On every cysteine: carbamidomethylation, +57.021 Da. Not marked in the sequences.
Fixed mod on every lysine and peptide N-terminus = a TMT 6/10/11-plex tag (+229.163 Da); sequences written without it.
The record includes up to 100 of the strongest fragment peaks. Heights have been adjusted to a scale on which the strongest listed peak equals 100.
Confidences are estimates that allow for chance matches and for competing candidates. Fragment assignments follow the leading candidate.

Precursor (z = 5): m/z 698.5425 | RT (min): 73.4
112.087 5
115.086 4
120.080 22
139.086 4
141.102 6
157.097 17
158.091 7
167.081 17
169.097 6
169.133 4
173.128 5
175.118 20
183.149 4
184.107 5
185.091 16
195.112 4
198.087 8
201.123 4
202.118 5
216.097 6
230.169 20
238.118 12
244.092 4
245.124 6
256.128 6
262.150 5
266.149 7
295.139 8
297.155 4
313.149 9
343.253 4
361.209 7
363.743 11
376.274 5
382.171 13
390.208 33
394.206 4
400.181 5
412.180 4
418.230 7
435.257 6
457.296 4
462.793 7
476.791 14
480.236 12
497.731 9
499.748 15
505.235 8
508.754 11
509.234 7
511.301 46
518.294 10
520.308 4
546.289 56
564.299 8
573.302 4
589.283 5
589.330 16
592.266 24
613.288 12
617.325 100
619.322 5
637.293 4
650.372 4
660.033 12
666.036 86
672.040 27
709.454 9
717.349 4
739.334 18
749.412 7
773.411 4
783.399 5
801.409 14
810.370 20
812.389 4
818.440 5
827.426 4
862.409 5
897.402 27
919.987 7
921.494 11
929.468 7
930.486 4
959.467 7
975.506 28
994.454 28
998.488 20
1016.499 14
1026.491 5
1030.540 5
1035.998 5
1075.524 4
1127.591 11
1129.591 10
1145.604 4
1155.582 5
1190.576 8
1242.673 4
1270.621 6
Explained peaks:
* 112.087 = imm R-NH3
* 120.080 = imm F
* 141.102 = int AP-CO
* 157.097 = int PS-CO
* 158.091 = y1-NH3
* 167.081 = int PS-H2O
* 169.097 = int AP
* 173.128 = int SL-CO
* 175.118 = y1
* 185.091 = int PS
* 195.112 = int PP
* 198.087 = int SQ-H2O
* 201.123 = int SL
* 216.097 = int SQ
* 230.169 = cleaved tag
* 238.118 = int APS-H2O
* 244.092 = int QD
* 245.124 = y2-NH3
* 256.128 = int APS
* 262.150 = y2
* 266.149 = int PPA
* 295.139 = int PSQ-H2O
* 297.155 = int QAP
* 313.149 = int PSQ
* 361.209 = b1
* 390.208 = y3
* 394.206 = int PPAQ
* 400.181 = int PSQS
* 412.180 = int PAQD
* 418.230 = b2
* 497.731 = y9 2+
* 505.235 = y4
* 509.234 = int PPAQD
* 518.294 = a3
* 546.289 = b3
* 589.330 = a4
* 592.266 = y5
* 617.325 = b4
* 637.293 = int PPAQDQ
* 739.334 = y6
* 773.411 = a6
* 783.399 = b6-H2O
* 801.409 = b6
* 810.370 = y7
* 897.402 = y8
* 929.468 = b7
* 994.454 = y9
* 998.488 = b8-H2O
* 1016.499 = b8
* 1026.491 = y19-H3PO4 2+
* 1129.591 = b9
* 1190.576 = y11
* 1242.673 = b10
Call: MGQAPSQSLLPPAQDQPRS[Phospho]PVPSAFSDQSR
P(correct): 0.99
Modifications: phosphorylation on S19
Calculated mass: 3487.6758 Da
Precursor mass error: +0.1 ppm
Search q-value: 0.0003
Protein match: Serine/arginine repetitive matrix protein 2 (SRRM2, Q9UQ35)
Protein's organism: Homo sapiens
Precursor neutral mass: 3487.676 Da
Residues whose order the peaks leave open: P5-S6, P11-S19, P20-V21

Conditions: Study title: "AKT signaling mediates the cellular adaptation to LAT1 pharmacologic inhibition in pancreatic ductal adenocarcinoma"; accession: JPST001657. The biological source of the sample is Homo sapiens. Digestion of the proteins employed trypsin. Spectra from Q Exactive.